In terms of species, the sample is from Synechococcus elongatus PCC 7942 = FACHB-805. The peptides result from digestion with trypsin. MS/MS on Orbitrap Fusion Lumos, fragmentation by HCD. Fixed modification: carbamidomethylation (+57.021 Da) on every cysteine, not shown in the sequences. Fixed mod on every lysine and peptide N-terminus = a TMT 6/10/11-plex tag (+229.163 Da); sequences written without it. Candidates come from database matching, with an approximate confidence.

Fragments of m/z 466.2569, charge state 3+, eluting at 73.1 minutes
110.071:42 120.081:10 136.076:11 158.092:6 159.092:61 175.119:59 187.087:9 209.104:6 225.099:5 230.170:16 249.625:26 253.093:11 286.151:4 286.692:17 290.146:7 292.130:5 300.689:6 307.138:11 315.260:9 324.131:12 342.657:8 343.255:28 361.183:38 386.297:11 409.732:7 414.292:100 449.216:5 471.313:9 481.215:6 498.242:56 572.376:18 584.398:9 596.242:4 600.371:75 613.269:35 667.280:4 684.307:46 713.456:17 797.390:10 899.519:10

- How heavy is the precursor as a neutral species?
  1395.749 Da, which is the difference m/z − 1.00728 multiplied by 3.

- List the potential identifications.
  LAWLADHADR [0.99]

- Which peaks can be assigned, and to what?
  110.071	immonium H
158.092	y1-NH3
159.092	immonium W
175.119	y1
209.104	internal HA
225.099	internal DH-CO
230.170	cleaved tag
249.625	y4++
253.093	internal DH
290.146	y2
307.138	y5++
315.260	a1
324.131	internal ADH
342.657	y6++
343.255	b1
361.183	y3
386.297	a2
414.292	b2
481.215	y4-NH3
498.242	y4
572.376	a3
596.242	y5-NH3
600.371	b3
613.269	y5
667.280	y6-NH3
684.307	y6
713.456	b4
797.390	y7
899.519	b6